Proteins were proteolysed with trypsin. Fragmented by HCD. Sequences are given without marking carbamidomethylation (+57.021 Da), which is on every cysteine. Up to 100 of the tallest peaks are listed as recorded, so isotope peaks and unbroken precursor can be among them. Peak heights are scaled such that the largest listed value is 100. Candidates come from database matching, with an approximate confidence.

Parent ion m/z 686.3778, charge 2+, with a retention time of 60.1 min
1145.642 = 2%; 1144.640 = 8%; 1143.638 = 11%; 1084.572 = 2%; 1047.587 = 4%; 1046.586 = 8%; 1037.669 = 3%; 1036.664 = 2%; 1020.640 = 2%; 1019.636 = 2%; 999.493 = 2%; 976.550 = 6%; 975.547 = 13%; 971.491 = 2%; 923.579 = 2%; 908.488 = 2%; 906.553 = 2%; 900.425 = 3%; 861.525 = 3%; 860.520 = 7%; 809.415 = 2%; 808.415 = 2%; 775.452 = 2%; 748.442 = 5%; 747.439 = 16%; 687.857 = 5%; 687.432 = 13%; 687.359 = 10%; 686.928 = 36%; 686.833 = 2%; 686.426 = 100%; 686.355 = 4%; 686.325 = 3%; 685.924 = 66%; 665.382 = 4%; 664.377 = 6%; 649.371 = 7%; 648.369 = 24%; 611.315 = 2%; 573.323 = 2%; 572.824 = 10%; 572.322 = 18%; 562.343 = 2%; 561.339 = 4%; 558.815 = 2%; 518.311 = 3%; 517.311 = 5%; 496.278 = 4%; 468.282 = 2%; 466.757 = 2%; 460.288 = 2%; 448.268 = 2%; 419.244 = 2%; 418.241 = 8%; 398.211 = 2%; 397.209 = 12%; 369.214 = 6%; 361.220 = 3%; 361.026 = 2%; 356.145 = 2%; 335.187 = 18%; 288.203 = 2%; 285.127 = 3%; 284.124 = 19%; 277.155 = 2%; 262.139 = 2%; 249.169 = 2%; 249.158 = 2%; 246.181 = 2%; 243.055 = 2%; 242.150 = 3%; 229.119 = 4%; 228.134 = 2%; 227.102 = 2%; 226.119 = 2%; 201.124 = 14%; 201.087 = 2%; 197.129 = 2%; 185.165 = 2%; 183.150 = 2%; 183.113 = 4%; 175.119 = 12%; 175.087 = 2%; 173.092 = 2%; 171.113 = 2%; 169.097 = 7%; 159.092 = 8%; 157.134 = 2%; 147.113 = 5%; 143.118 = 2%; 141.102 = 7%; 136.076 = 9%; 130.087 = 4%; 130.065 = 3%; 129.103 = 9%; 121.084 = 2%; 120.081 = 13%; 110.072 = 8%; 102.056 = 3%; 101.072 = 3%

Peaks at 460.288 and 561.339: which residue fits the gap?
The gap comes to 101.051. The residue that fits is threonine (T), residue mass 101.048.

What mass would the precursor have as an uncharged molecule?
First m/z − 1.00728, then × 2: 1370.741 Da.

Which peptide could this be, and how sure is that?
EVPADLVSTVSVR
Confidence: very strong
Next best: -

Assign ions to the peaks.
[(648.37, "y6"), (284.12, "PAD internal"), (572.32, "y11 2+"), (747.44, "y7"), (201.12, "a2"), (975.55, "y9"), (175.12, "y1"), (397.21, "b4"), (1143.64, "y11"), (572.82, "y11 2+ isotope"), (1046.59, "y10"), (1144.64, "y11 isotope"), (649.37, "y6 isotope"), (860.52, "y8"), (369.21, "a4"), (976.55, "y9 isotope"), (748.44, "y7 isotope"), (496.28, "PADLV internal"), (1047.59, "y10 isotope"), (561.34, "y5"), (229.12, "b2"), (361.22, "y3"), (861.53, "y8 isotope"), (285.13, "PAD internal isotope"), (102.06, "a1"), (573.32, "y11 2+ 2nd isotope"), (398.21, "b4 isotope"), (460.29, "y4"), (1145.64, "y11 2nd isotope"), (562.34, "y5 isotope")]

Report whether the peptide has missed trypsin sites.
Zero.

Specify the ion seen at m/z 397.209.
m/z 397.209 is b4: the first 4 residues (EVPA), charge 1+.

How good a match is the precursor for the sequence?
The calculated value is m/z 686.3775, and the resulting error is +0.4 ppm.

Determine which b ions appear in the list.
b2 and b4.